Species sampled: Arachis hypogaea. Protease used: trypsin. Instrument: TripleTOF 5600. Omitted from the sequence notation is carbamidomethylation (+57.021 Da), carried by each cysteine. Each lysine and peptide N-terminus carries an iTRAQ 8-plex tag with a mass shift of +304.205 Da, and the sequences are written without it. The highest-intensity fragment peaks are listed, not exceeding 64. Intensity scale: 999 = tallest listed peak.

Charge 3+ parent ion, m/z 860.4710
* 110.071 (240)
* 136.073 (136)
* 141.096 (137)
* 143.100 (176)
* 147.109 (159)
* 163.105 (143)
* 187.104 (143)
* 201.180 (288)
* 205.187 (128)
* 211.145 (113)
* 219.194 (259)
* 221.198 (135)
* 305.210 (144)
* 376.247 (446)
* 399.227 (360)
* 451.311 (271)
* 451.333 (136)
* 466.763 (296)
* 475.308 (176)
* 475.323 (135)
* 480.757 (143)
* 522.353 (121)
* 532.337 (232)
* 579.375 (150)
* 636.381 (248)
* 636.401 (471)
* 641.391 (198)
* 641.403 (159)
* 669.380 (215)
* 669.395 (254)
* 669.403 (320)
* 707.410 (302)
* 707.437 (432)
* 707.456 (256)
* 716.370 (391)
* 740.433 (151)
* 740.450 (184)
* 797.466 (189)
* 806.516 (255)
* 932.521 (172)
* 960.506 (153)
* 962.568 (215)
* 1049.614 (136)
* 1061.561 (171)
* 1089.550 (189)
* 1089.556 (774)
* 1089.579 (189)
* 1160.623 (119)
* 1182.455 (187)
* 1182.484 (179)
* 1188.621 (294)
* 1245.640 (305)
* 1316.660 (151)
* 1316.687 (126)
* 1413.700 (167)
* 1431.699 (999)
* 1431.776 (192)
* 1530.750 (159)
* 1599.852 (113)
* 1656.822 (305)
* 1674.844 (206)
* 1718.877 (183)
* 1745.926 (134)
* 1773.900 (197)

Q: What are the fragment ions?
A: 451.31 y1 +K; 522.35 y2 +A; 579.38 y3 +G; 636.40 y4 +G; 707.44 y5 +A; 806.52 y6 +V; 1049.61 y9 +SGV; 376.25 b1 +A; 475.32 b2 +V; 532.34 b3 +G; 669.40 b4 +H; 740.43 b5 +A; 797.47 b6 +G; 399.23 b6^2; 960.51 b7 +Y; 480.76 b7^2; 1089.56 b8 +E; 1188.62 b9 +V; 1245.64 b10 +G; 1316.69 b11 +A; 1431.70 b12 +D; 716.37 b12^2; 1674.84 b15 +VSG; 1773.90 b16 +V; 1413.70 b12-H2O; 1656.82 b15-H2O; 641.40 a4; 932.52 a7; 1061.56 a8; 110.07 immonium H; 136.07 immonium Y; 305.21 intact tag

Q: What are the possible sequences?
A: AVGHAGYEVGADVSGVVAGGAK (prob. 99%)

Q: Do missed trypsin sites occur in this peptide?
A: No.

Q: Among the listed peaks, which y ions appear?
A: y1, y2, y3, y4, y5, y6 and y9.

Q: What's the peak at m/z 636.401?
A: m/z 636.401 corresponds to y4, i.e. the last 4 residues (GGAK), charge 1+.

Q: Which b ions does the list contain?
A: b1, b2, b3, b4, b5, b6, b7, b8, b9, b10, b11, b12, b15 and b16.